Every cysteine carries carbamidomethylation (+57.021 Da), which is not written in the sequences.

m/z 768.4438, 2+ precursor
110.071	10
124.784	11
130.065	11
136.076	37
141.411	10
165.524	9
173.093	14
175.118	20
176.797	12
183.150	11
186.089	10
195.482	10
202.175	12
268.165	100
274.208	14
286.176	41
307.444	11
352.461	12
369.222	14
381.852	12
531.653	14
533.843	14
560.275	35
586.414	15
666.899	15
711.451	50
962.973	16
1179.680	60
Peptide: ATLAPIEEPKPLTR - high, 90%
Modifications: none | Molecular formula: C69H118N18O21 | Calculated monoisotopic mass: 1534.8719 Da | Precursor mass error: +0.8 ppm | Cleavages seen: 5 of 13 | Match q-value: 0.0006 | Protein match: Signal peptide peptidase A. Serine peptidase. MEROPS family S49 (Synpcc7942_1916, Q31LX3) | Protein positions: 226-239 | Taxon: Synechococcus elongatus | Measured neutral mass: 1534.873 Da | Residues whose order the peaks leave open: A1-T2, P5-E8, P9-T13
Assigned peaks: y1+ 175.118 | y6+ 711.451 | y10+ 1179.680 | b2+ 173.093 | b3+ 286.176 | b3-H2O+ 268.165

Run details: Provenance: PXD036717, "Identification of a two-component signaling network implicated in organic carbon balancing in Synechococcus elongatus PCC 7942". The sample was obtained from Synechococcus elongatus PCC 7942 = FACHB-805. Enzymatic digestion was performed using trypsin. The spectra were recorded on Q Exactive. Fragments with a clear isotope pattern were recalculated as singly charged ions.